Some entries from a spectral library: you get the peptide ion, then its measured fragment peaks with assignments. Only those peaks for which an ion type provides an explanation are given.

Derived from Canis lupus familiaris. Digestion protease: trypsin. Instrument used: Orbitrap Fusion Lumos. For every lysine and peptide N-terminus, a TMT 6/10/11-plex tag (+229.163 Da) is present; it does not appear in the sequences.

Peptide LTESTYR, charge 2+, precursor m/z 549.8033
136.075 <0.601> Imm-Y
158.092 <0.266> y1-17
175.118 <0.911> y1
230.170 <1.000> cleaved tag
315.259 <0.290> a1
321.156 <0.365> y2-17
343.254 <0.255> b1
426.292 <0.098> b2-18
444.302 <0.210> b2
526.262 <0.343> y4
540.798 <0.294> precursor-18^2
545.351 <0.122> a3
573.345 <0.412> b3
642.366 <0.256> b4-18
655.305 <0.133> y5
660.376 <0.604> b4
733.430 <0.293> a5
738.341 <0.104> y6-18
743.414 <0.333> b5-18
756.352 <0.468> y6
761.425 <0.711> b5
924.481 <0.180> b6
Estimated confidence: high, 99%

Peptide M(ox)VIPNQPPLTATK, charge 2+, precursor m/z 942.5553
230.170 <0.552> cleaved tag
340.161 <0.234> int PNQ
358.266 <0.196> y1-18
376.276 <0.313> y1
377.206 <0.463> b1
412.276 <0.938> b2-64
448.279 <0.173> a2
476.274 <0.667> b2
477.323 <0.255> y2
480.280 <0.103> int PPLTA
525.359 <0.964> b3-64
548.361 <0.226> y3
561.363 <0.143> a3
589.359 <0.395> b3
649.409 <0.338> y4
736.457 <0.092> b5-64
842.514 <0.135> y6-17
859.545 <0.230> y6
864.514 <0.201> b6-64
956.598 <1.000> y7
1067.632 <0.098> y8-17
1295.754 <0.403> y10
Estimated confidence: high, 99%